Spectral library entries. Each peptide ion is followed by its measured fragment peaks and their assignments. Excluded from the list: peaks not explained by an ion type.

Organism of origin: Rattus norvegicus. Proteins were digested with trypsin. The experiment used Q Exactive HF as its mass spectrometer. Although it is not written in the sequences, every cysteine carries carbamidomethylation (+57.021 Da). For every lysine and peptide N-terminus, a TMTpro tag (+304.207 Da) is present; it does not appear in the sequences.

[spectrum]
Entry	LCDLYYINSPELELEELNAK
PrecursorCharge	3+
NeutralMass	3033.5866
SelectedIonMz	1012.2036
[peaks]
  (136.0757, 363) <Y immonium>
  (199.1077, 46) <internal PE-CO>
  (202.0821, 41) <internal NS>
  (215.1390, 34) <internal EL-CO>
  (227.1026, 174) <internal PE>
  (228.1342, 25) <internal IN>
  (243.1339, 78) <internal EL>
  (259.0926, 33) <internal EE>
  (305.2144, 60) <intact tag>
  (314.1348, 51) <internal SPE>
  (340.1868, 121) <internal PEL>
  (354.1660, 27) <internal ELE-H2O>
  (372.1767, 49) <internal ELE>
  (418.2986, 83) <b1>
  (451.3199, 386) <y1>
  (469.2294, 162) <internal PELE>
  (522.3571, 313) <y2>
  (578.3288, 33) <b2>
  (582.3135, 43) <internal PELEL>
  (619.3724, 58) <y3-NH3>
  (636.4002, 521) <y3>
  (693.3558, 336) <b3>
  (711.3564, 49) <internal PELELE>
  (732.4600, 35) <y4-NH3>
  (749.4843, 270) <y4>
  (778.4467, 31) <a4>
  (806.4397, 562) <b4>
  (861.5059, 41) <y5-NH3>
  (878.5267, 226) <y5>
  (941.5089, 105) <a5>
  (969.5031, 1000) <b5>
  (990.5493, 53) <y6-NH3>
  (1007.5700, 214) <y6>
  (1104.5667, 102) <a6>
  (1120.6538, 133) <y7>
  (1132.5664, 814) <b6>
  (1217.6559, 33) <a7>
  (1232.6803, 35) <y8-NH3>
  (1245.6508, 552) <b7>
  (1249.6981, 76) <y8>
  (1331.7000, 25) <a8>
  (1359.6941, 262) <b8>
  (1428.7159, 103) <b9-H2O>
  (1588.8767, 62) <y11>
  (1655.8007, 63) <b11-NH3>
  (1768.8839, 26) <b12-NH3>
  (1897.9298, 34) <b13-NH3>
Posterior probability: 99%

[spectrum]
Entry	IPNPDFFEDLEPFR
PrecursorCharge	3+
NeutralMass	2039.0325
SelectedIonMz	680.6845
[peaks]
  (120.0807, 534) <F immonium>
  (175.1188, 104) <y1>
  (185.0919, 65) <internal PD-CO>
  (212.1029, 113) <internal PN>
  (213.0869, 304) <internal PD>
  (217.1334, 27) <internal PF-CO>
  (245.1283, 21) <internal PF>
  (249.1233, 29) <internal FE-CO>
  (267.1492, 53) <internal FF-CO>
  (277.1182, 29) <internal FE>
  (295.1440, 21) <internal FF>
  (305.1607, 32) <y2-NH3>
  (305.2143, 80) <intact tag>
  (327.1297, 18) <internal NPD>
  (360.1554, 75) <internal PDF>
  (390.3035, 165) <a1>
  (392.1449, 39) <internal FED>
  (402.2134, 143) <y3-NH3>
  (418.2983, 1000) <b1>
  (419.2395, 389) <y3>
  (424.1827, 75) <internal PNPD>
  (515.3512, 52) <b2>
  (530.2725, 21) <y4-H2O>
  (548.2825, 110) <y4>
  (601.3990, 50) <a3>
  (629.3945, 695) <b3>
  (661.3666, 347) <y5>
  (726.4464, 15) <b4>
  (751.2934, 24) <internal PDFFED>
  (776.3934, 340) <y6>
  (824.4470, 91) <b5-NH3>
  (841.4730, 260) <b5>
  (887.4247, 84) <y7-H2O>
  (905.4357, 440) <y7>
  (960.5466, 15) <a6>
  (971.5165, 18) <b6-NH3>
  (988.5419, 71) <b6>
  (1034.4904, 18) <y8-H2O>
  (1052.5044, 392) <y8>
  (1181.5610, 17) <y9-H2O>
  (1199.5728, 279) <y9>
  (1296.5852, 17) <y10-H2O>
  (1314.6001, 97) <y10>
  (1411.6525, 60) <y11>
Posterior probability: 99%

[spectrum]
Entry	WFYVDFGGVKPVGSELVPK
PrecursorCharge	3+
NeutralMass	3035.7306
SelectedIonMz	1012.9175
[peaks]
  (120.0807, 35) <F immonium>
  (305.2144, 133) <intact tag>
  (451.3198, 92) <y1>
  (463.2987, 66) <a1>
  (491.2935, 179) <b1>
  (548.3726, 1000) <y2>
  (638.3615, 144) <b2>
  (647.4417, 97) <y3>
  (760.5251, 34) <y4>
  (773.4302, 38) <a3>
  (801.4254, 152) <b3>
  (900.4965, 115) <b4>
  (1015.5212, 246) <b5>
  (1033.6287, 65) <y7>
  (1114.6821, 45) <y8-H2O>
  (1162.5872, 59) <b6>
  (1219.6116, 64) <b7>
  (1229.7423, 159) <y9>
  (1276.6324, 96) <b8>
  (1375.6960, 115) <b9>
  (1662.0442, 84) <y10>
  (1780.0070, 55) <a10>
  (1808.0021, 457) <b10>
  (1875.1548, 29) <y13>
  (2004.1228, 98) <b12>
  (2022.2246, 53) <y14>
  (2061.1443, 33) <b13>
  (2137.2439, 43) <y15>
  (2277.2209, 150) <b15>
  (2362.3069, 30) <a16>
  (2390.3030, 164) <b16>
  (2489.3713, 157) <b17>
  (2546.4541, 30) <y18>
  (3036.7405, 476) <p>
Posterior probability: 99%